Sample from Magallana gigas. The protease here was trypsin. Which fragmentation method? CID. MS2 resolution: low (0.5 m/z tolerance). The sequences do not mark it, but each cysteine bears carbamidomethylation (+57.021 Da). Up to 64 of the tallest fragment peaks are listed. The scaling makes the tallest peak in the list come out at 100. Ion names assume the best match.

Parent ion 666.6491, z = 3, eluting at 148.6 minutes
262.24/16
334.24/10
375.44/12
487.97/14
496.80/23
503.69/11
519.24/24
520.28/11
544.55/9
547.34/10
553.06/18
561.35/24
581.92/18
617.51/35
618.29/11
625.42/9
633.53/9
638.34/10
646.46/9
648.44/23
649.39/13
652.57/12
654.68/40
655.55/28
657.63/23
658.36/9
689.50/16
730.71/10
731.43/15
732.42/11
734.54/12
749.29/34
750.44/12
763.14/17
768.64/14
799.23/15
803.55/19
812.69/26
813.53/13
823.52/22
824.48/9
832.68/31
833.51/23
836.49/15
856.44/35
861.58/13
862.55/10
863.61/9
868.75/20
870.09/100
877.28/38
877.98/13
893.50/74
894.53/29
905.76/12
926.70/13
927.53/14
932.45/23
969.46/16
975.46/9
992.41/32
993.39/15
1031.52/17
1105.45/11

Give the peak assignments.
262.24 y2
496.80 b8++
561.35 y5
581.92 b10++
646.46 b11-H2O++
689.50 y6
763.14 y13++ or b13++
803.55 b14-H2O++
812.69 b14++
836.49 y7
893.50 y8
894.53 y8 iso1
992.41 b8
993.39 b8 iso1
1105.45 b9

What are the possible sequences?
#1 EPSCWFNAIGFQSVLDK (confidence 99%)

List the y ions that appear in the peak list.
y2, y5, y6, y7 and y8.

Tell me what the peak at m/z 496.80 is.
The ion at m/z 496.80 is b8++, corresponding to the first 8 residues (EPSCWFNA), charge 2+.

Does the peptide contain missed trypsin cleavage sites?
Missed cleavages: none.